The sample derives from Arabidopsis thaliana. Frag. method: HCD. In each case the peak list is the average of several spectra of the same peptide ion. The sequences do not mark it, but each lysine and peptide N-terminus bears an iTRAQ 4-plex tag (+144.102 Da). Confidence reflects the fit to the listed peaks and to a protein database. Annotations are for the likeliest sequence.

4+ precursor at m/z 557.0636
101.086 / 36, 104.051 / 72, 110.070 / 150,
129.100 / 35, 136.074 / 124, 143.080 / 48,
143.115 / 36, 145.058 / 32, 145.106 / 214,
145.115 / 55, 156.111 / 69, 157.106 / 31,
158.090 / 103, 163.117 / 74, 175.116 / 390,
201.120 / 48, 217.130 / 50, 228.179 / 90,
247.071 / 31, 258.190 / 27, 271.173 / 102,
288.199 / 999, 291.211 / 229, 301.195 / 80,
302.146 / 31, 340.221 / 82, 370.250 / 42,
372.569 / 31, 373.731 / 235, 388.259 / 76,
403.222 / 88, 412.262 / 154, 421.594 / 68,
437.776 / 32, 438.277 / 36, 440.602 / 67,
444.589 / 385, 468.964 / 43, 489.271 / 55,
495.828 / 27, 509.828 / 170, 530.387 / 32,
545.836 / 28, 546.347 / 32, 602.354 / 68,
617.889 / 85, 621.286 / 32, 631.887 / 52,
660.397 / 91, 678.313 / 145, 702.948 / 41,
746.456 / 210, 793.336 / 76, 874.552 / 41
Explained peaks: immonium M 104.051 | internal GS 145.058 | whole tag 145.106 | y1-H2O+ 157.106 | y1-NH3+ 158.090 | y1+ 175.116 | internal MD 247.071 | b1+ 258.190 | y2-NH3+ 271.173 | y2+ 288.199 | y5-H2O++ 302.146 | b5+++ 340.221 | internal KP 370.250 | b6+++ 372.569 | b4++ 373.731 | y3+ 403.222 | b7+++ 421.594 | b8+++ 440.602 | internal KTD 489.271 | b5++ 509.828 | b2+ 530.387 | y5+ 621.286 | b7++ 631.887 | b8++ 660.397 | y6+ 678.313 | b4+ 746.456 | y7+ 793.336
Sequence: IKTDKPFGIN[+0.9840]GSMDLR
Probability correct: 99%
Lower-ranked matches: n/a
Chemical formula: C90[13C]9H165N24[15N]3O28S; Calculated mass: 2224.2251 Da; Backbone bonds with an ion: 13 of 15; Protein: Photosystem II 10 kDa polypeptide, chloroplastic (PSBR, P27202)